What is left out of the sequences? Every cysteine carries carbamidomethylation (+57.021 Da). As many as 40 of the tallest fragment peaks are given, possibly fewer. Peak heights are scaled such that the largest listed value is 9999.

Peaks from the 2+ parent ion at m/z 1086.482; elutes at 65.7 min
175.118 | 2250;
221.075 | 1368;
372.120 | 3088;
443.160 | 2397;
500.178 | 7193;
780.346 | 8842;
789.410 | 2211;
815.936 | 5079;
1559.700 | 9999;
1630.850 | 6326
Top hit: (-17.03)-QMEAGLPEEYHDEKELDR (0.90)
Elemental formula: C92H138N24O35S | Share of listed intensity explained: 74% | Bonds covered: 6 of 17 | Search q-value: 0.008 | Measured neutral mass: 2170.949 Da
Annotation:
y1	175.118
y6	789.410
y12	1559.700
y12++	780.346
b3	372.120
b4	443.160
b5	500.178

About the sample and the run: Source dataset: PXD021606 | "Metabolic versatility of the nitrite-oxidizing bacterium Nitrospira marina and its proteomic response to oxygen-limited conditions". The sample material stems from Nitrospira marina Nb-295. Sample conditions: strain: Nb-295; material: cells. For digestion, trypsin was used. For these measurements the instrument was Q Exactive.